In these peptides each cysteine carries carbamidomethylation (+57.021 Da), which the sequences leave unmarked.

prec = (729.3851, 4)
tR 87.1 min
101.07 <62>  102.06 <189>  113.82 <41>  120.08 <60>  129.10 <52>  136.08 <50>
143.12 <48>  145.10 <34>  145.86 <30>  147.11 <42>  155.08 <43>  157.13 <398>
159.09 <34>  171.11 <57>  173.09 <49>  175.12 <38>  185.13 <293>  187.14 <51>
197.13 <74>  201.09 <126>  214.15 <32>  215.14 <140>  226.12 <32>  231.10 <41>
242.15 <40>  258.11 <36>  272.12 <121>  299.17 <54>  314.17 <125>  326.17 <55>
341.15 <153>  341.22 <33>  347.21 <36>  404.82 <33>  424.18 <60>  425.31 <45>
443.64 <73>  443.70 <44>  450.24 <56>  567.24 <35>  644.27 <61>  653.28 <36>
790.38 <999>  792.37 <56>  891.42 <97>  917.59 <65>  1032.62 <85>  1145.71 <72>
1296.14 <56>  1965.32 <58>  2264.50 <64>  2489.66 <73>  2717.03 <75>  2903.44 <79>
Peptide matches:
  AIEITSAATAEGLQLVAEALATPGGETAMK | 0.60
  something else | 0.40
Matched peaks: immonium Q 101.07, immonium E 102.06, y1-H2O 129.10, int GL-CO 143.12, int AT-CO 145.10, y1 147.11, int PG 155.08, a2 157.13, int GL 171.11, int AT 173.09, b2 185.13, int IT-CO 187.14, int IT-H2O 197.13, int AE 201.09, int LQ-CO 214.15, int IT 215.14, int ET 231.10, int LQ 242.15, int AEG 258.11, int AEA 272.12, int GLQ 299.17, b3 314.17, int PGGE 341.15, int QLV 341.22, y4 450.24, y8 790.38, y9 891.42

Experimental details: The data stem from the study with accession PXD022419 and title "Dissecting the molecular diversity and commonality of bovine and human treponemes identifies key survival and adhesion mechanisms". Sample details: material: cell pellet. Cleaved with trypsin. Recorded on Q Exactive.